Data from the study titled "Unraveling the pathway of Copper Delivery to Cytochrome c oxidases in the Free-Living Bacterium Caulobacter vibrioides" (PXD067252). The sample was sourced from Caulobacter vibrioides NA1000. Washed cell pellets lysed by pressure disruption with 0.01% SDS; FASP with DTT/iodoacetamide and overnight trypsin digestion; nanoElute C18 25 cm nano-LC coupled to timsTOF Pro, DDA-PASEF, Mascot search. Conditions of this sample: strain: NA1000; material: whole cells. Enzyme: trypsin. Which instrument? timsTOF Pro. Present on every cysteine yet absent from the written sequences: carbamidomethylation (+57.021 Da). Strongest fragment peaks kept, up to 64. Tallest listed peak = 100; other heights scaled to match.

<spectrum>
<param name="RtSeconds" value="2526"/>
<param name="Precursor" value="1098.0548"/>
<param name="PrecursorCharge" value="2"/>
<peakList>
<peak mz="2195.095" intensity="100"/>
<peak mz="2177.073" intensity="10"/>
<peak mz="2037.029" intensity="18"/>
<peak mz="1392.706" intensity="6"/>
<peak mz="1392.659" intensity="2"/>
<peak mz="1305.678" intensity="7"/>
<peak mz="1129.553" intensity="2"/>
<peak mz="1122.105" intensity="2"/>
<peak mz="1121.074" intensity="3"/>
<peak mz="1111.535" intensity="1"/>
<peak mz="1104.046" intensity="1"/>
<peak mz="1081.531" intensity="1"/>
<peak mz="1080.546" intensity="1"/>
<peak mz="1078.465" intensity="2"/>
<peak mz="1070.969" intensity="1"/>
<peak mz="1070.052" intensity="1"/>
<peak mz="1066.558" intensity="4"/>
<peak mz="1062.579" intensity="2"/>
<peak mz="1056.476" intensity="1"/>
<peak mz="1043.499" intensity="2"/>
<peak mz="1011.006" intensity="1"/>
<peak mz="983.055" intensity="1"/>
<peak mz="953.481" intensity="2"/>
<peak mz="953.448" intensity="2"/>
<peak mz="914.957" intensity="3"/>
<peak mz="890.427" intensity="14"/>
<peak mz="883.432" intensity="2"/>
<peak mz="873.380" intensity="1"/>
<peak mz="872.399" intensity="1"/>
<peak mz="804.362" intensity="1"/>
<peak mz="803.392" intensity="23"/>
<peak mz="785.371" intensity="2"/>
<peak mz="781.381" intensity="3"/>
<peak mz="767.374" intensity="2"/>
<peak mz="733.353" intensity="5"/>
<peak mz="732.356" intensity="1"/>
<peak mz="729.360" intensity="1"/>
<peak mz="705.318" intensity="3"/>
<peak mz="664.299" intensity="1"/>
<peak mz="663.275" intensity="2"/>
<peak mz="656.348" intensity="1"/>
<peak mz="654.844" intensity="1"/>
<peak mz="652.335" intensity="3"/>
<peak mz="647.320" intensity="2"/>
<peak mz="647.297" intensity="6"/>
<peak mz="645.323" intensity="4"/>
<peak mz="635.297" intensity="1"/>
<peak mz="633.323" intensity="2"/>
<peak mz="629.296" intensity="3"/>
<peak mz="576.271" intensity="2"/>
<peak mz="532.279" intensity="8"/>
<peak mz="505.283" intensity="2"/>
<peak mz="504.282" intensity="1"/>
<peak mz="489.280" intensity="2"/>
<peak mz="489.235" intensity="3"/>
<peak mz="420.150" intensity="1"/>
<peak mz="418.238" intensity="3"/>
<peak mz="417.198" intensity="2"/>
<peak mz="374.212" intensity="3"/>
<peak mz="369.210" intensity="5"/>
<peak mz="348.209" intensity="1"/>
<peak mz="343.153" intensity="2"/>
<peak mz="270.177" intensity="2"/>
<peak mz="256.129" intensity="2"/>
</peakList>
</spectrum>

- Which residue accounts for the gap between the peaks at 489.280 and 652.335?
  The step is 163.055; tyrosine (Y) has residue mass 163.063 and matches it.

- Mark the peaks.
    256.129 b3
  369.210 b4
  418.238 y4
  489.235 int. PLYD
  489.280 y5
  504.282 a5
  532.279 b5
  629.296 b6-H2O
  645.323 int. PLYDGV
  647.297 b6
  652.335 y6
  781.381 y7
  785.371 b8-H2O
  803.392 b8
  872.399 b9-H2O
  890.427 b9
  953.481 y9
  1066.558 y10
  1111.535 b12-H2O
  1129.553 b12
  1305.678 y13
  1392.706 y14
  2037.029 y20
  2195.095 p

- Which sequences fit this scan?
  ASPLYDGVSPAALATEYAATAR 99%

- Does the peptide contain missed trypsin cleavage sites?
  The peptide contains none.

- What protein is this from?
  Pyridine nucleotide-disulfide oxidoreductase (CCNA_01598, A0A0H3C8H6), residues 455 to 476.

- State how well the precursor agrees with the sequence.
  Computed m/z 1098.0526, giving +2.0 ppm error.